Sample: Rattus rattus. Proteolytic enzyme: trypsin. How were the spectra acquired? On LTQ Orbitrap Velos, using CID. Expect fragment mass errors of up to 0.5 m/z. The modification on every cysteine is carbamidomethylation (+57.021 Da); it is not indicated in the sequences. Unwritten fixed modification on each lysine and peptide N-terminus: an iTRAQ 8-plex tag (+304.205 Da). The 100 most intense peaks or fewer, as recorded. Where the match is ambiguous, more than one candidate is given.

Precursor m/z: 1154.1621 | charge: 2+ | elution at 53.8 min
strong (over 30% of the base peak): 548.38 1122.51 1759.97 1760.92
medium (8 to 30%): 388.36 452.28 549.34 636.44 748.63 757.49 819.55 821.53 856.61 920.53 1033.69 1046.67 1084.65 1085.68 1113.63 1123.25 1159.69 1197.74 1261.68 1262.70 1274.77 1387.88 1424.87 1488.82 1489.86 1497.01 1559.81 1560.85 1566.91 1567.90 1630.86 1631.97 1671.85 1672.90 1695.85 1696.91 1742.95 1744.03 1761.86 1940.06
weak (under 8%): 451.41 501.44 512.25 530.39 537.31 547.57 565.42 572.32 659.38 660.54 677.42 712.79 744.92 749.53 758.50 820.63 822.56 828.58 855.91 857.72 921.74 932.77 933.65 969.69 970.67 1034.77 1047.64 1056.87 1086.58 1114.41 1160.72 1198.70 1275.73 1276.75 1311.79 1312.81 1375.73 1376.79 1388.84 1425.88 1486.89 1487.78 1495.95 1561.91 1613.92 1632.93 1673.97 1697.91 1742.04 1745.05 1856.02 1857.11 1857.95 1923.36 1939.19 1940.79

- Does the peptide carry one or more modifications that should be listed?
  Yes. Modification entry: oxidation on M1.

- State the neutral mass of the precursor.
  (m/z − 1.00728) × 2 = 2306.310 Da.

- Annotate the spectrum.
  y1 451.41, y2 548.38, y3 677.42, y4 748.63, y5 819.55, y7 1046.67, y8 1159.69, y9 1274.77, y10 1387.88, y11 1486.89, y13 1671.85, y15 1856.02, b1 452.28, b2 565.42, b3 636.44, b5 821.53, b6 920.53, b7 1033.69, b9 1261.68, b10 1375.73, b11 1488.82, b12 1559.81, b13 1630.86, b14 1759.97, b15 1857.11, y2-H2O 530.39, y3-H2O 659.38, b13-NH3 1613.92, b14-H2O 1742.04, a2 537.31, y14 or b14-NH3 1742.95, y2 M+1 549.34, y3-H2O M+1 660.54, y4 M+1 749.53, y5 M+1 820.63, b5 M+1 822.56, b7 M+1 1034.77, y7 M+1 1047.64, y8 M+1 1160.72, b9 M+1 1262.70, y9 M+1 1275.73, b10 M+1 1376.79, y10 M+1 1388.84, y11 M+1 1487.78, b11 M+1 1489.86, b12 M+1 1560.85, b13 M+1 1631.97, y13 M+1 1672.90, b14 M+1 1760.92, b15 M+1 1857.95

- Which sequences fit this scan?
  M(ox)IAGQVLDINLAAEPK (prob. 99%)

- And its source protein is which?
  Heterogeneous nuclear ribonucleoprotein C (Hnrnpc, G3V9R8, Rattus norvegicus), residues 74 to 89.

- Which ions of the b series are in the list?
  b1, b2, b3, b5, b6, b7, b9, b10, b11, b12, b13, b14 and b15.

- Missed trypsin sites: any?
  None present.